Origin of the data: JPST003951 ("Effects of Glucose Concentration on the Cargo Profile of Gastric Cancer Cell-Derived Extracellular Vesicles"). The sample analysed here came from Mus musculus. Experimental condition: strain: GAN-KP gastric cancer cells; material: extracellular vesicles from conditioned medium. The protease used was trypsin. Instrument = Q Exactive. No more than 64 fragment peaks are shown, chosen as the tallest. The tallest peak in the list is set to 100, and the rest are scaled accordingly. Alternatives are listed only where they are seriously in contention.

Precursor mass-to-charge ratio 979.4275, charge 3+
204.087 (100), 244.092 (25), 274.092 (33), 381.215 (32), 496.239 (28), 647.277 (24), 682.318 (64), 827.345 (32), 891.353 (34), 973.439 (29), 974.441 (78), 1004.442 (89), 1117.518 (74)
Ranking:
#1 KADM(+15.99)ANEDLLSDGTNENESGFWDSFK - very likely, 90%
Mods: oxidation on M4 | Formula: C124H182N32O49S | Calculated monoisotopic mass: 2935.2454 Da | Precursor error: +5.2 ppm | Intensity explained: 62% | Bond coverage: 8 of 25 | Taxon: Mus musculus | Order not fixed by the main ion series: K1-N6, E7-D8, S11-E18, S19-F21, S24-K26
Explained peaks:
1004.442	b(9)
1117.518	b(10)
682.318	y(5)
891.353	b(8)
381.215	y(3)
973.439	y(8)
496.239	y(4)
244.092	internal NE
647.277	b(6)